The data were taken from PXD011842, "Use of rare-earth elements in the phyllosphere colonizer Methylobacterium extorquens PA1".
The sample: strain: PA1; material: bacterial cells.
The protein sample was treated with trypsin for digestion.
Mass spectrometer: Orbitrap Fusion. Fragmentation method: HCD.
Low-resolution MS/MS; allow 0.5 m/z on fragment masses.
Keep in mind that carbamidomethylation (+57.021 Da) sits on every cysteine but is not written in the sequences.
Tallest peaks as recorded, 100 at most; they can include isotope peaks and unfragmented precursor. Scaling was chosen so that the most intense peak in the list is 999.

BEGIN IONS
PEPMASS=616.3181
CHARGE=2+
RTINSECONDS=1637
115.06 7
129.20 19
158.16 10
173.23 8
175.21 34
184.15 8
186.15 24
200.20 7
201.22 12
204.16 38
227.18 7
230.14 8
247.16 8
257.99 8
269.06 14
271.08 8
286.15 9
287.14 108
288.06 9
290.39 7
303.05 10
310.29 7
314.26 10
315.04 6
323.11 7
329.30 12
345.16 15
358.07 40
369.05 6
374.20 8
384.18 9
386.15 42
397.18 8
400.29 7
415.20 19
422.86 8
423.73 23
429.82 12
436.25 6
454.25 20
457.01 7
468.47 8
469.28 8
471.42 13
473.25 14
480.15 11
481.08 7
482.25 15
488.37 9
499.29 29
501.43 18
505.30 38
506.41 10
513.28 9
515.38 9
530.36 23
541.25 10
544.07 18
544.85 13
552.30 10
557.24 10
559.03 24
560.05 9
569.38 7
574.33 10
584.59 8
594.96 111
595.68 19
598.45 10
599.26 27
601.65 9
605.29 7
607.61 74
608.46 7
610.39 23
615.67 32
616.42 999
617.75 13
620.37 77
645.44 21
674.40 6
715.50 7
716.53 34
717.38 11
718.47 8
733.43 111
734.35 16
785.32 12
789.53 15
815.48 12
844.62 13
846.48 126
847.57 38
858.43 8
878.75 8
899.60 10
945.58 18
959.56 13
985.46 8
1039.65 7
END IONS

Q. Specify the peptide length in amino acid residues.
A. Residues: 11.

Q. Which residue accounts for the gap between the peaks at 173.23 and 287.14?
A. Delta = 113.91; match: asparagine (N) (residue mass 114.04).

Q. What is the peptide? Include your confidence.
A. DGNVLIDSKDR (prob. 99%)

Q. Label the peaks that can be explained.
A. y1-NH3 = 158.16, b2 = 173.23, y1 = 175.21, b3-H2O = 269.06, b3 = 287.14, b4 = 386.15, y3-H2O = 400.29, y7(2+) = 423.73, y8(2+) = 473.25, b5-NH3 = 482.25, y4-NH3 = 488.37, b5 = 499.29, y4 = 505.30, y4 M+1 = 506.41, y9(2+) = 530.36, y10(2+) = 559.03, precursor-H2O(2+) = 607.61, y5 = 620.37, y6-H2O = 715.50, y6 = 733.43, y6 M+1 = 734.35, y7 = 846.48, y7 M+1 = 847.57, y8 = 945.58

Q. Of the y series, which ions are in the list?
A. y1, y4, y5, y6, y7, y8, y9 and y10.

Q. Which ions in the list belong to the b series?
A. b2, b3, b4 and b5.